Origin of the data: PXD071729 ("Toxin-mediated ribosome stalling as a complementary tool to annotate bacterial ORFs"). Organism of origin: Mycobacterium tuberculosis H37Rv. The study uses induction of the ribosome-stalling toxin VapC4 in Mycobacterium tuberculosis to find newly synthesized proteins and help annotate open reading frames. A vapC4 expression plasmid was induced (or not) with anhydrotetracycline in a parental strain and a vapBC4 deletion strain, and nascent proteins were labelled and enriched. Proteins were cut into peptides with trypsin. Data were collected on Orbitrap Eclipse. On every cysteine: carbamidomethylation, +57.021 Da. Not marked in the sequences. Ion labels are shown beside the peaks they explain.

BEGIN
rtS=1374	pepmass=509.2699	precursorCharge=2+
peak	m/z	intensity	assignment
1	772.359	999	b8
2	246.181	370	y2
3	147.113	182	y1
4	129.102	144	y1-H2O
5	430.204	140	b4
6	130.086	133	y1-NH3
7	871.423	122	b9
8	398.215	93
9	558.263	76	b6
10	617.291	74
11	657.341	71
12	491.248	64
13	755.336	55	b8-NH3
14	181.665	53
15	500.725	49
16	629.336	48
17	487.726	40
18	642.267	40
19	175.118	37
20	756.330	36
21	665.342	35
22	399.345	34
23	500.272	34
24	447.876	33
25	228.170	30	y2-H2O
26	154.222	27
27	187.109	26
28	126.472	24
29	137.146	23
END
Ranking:
1. RASDAGVDVK 99%
Modified residues: none | Formula: C41H72N14O16 | Monoisotopic mass: 1016.5251 Da | Matched intensity: 73% | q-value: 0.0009 | From protein: Transferase (Rv1377c, P71805) | Position in protein: 86-95 | Species: Mycobacterium tuberculosis | Neutral mass: 1016.525 Da